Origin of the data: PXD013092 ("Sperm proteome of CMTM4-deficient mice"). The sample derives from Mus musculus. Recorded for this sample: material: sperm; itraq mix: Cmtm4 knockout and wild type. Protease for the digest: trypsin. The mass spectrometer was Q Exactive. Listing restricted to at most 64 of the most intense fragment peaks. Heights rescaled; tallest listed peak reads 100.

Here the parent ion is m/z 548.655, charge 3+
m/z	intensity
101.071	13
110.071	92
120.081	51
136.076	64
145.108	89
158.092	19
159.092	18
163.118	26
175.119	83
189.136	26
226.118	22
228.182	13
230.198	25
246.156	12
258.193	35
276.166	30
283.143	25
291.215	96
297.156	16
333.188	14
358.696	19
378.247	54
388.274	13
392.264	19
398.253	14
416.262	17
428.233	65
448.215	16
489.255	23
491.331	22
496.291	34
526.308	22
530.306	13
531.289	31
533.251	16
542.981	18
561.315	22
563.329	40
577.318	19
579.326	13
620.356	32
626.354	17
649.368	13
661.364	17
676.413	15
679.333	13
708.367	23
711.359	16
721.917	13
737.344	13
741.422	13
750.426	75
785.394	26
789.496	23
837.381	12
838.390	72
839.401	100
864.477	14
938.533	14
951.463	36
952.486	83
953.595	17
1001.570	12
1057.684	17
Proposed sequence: [+144.1021]-GWVRPDLGQLSK[+144.1021] (confident, 99%)
Share of listed intensity explained: 24%
Bonds covered: 7 of 11
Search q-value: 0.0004
Taxon: Mus musculus
Observed mass: 1642.943 Da
Specificity: one end was not made by the enzyme
Residues whose order the peaks leave open: W2-R4, P5-D6, G8-Q9
Assigned peaks:
mz,ion
101.071,immonium Q
145.108,whole tag
159.092,immonium W
291.215,y1
378.247,y2
428.233,b6 2+
491.331,y3
542.981,prec-NH3 3+
577.318,b9 2+
626.354,b4-NH3
676.413,y5
721.917,y11 2+
789.496,y6
1001.570,y8